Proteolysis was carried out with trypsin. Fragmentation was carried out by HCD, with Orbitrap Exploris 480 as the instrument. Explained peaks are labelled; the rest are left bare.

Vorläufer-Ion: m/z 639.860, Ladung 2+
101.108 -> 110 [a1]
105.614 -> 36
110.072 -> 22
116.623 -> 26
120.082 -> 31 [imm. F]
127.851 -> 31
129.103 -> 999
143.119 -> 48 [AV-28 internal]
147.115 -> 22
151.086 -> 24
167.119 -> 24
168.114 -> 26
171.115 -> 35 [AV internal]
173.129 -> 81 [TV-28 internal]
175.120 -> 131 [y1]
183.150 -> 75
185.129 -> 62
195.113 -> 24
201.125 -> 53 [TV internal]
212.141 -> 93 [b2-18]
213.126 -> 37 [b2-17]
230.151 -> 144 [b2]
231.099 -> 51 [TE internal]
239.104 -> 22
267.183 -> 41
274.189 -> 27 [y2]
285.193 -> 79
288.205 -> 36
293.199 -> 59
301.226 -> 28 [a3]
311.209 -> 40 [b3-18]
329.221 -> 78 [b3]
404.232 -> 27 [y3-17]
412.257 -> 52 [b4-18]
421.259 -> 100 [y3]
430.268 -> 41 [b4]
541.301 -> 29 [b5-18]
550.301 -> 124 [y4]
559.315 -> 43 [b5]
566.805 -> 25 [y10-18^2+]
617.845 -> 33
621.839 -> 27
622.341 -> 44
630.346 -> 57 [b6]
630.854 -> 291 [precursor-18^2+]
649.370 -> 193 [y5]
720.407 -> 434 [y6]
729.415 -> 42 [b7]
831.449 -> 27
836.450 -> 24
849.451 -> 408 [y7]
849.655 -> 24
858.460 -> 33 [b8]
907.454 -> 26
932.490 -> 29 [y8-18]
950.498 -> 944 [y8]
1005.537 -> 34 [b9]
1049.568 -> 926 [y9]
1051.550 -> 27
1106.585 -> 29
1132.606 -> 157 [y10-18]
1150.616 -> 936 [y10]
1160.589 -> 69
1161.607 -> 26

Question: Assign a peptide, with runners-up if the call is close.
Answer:
1. KTVTEAVEFVR (0.99)

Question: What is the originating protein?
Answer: Triosephosphate isomerase (tpiA, A0A1M6C4Q7, Desulfofundulus thermosubterraneus), residues 14 to 24.

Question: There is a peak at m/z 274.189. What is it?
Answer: The ion at m/z 274.189 is y2, corresponding to the last 2 residues (VR), charge 1+.